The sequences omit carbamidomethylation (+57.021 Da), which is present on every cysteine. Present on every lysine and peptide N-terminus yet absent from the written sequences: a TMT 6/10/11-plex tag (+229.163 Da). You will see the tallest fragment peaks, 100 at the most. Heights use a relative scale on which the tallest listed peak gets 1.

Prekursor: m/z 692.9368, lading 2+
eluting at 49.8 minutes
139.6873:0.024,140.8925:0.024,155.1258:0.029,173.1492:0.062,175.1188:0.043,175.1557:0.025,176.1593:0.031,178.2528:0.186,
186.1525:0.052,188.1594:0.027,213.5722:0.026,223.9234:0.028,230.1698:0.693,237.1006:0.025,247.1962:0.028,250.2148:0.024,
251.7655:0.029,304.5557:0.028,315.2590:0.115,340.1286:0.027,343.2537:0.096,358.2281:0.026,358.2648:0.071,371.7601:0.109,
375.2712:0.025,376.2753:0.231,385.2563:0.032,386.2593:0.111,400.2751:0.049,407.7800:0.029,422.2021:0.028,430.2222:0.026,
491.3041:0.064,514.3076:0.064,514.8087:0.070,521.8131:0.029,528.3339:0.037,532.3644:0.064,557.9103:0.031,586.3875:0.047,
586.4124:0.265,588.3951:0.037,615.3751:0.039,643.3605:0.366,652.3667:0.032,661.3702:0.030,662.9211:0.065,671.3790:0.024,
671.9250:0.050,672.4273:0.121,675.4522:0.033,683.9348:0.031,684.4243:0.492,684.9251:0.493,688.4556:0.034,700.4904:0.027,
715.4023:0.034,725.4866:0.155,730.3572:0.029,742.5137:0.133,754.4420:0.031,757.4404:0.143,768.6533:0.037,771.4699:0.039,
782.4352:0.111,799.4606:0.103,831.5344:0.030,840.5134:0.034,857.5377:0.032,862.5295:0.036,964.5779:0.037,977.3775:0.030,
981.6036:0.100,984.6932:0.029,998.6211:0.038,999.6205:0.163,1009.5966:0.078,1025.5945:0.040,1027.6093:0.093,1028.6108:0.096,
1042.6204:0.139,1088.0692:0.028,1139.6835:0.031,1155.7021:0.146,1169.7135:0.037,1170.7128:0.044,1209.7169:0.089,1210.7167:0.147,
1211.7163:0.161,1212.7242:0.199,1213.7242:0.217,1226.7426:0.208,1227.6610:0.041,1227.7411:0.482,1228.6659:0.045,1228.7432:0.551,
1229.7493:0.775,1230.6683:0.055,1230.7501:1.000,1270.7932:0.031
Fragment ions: {"230.17": "cleaved tag", "315.26": "a1", "343.25": "b1", "358.26": "y1-H2O", "371.76": "y4^2", "376.28": "y1", "400.28": "b2", "521.81": "y7^2", "528.33": "b3", "586.41": "y3", "643.36": "b4", "683.93": "p-H2O^2", "684.42": "p-NH3^2", "684.93": "p-NH3^2 isotope", "725.49": "y4-NH3", "742.51": "y4", "771.47": "a5", "782.44": "b5-NH3", "799.46": "b5", "840.51": "y5-NH3", "857.54": "y5", "981.60": "a7", "1009.60": "b7", "1025.59": "y7-NH3", "1042.62": "y7"}
Proposed sequence: LGQDRPIK 0.99
Error: -1.0 ppm | Backbone bonds with an ion: 6 of 7

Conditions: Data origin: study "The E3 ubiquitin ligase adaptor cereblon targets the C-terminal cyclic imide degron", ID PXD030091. Species in the dataset: Homo sapiens and Bos taurus. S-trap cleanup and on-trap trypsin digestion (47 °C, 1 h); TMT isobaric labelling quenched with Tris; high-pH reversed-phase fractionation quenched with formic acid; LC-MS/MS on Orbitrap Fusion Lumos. Recorded for this sample: strain: MM.1S; material: cultured cells; extract: tryptic peptides, high-pH reversed-phase fraction; fraction: 14. The protein sample was treated with trypsin for digestion. Fragmentation by HCD; spectra measured on Orbitrap Fusion Lumos.